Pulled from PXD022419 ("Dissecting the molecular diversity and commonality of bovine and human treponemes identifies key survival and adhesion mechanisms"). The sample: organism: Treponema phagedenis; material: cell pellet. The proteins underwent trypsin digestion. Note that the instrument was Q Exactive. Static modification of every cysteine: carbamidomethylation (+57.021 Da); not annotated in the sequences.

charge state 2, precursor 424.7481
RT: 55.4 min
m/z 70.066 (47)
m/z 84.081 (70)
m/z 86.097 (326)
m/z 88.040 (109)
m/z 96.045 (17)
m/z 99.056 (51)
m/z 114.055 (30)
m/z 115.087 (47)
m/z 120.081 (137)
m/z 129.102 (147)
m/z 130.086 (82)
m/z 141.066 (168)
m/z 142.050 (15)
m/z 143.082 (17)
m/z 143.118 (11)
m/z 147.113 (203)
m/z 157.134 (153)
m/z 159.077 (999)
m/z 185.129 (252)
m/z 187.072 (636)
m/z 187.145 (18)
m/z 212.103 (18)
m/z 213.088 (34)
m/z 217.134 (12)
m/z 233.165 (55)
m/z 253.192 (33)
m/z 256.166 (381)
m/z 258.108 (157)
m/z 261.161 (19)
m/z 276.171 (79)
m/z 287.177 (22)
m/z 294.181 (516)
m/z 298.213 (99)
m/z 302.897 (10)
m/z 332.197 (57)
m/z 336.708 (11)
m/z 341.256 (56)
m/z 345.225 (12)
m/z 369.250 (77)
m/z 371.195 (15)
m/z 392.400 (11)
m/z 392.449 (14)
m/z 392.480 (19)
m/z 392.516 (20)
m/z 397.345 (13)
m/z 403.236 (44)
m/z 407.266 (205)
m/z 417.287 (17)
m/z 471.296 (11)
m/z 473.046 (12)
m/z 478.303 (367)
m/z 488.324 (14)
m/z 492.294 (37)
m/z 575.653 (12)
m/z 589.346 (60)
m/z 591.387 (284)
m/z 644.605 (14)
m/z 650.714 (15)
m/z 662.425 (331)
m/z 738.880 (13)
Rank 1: DAALALFK (prob. 0.99)
PTMs: none
Elemental formula: C40H65N9O11
Theoretical neutral mass: 847.4804 Da
Bonds covered: 6 of 7
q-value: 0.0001
Precursor neutral mass: 847.482 Da
Stretches of unproven order: D1-A2
Marked peaks: 84.08 K-NH3 immonium, 86.10 L/I immonium, 88.04 a1, 115.09 int AA-CO, 120.08 F immonium, 129.10 y1-H2O, 130.09 y1-NH3, 143.08 int AA, 147.11 y1, 157.13 int AL-CO, 159.08 a2, 185.13 int AL, 187.07 b2, 233.17 int LF-CO, 256.17 int AAL, 258.11 b3, 261.16 int LF, 276.17 y2-H2O, 294.18 y2, 298.21 int LAL, 332.20 int ALF, 369.25 int ALAL, 371.20 b4, 407.27 y3, 478.30 y4, 591.39 y5, 662.43 y6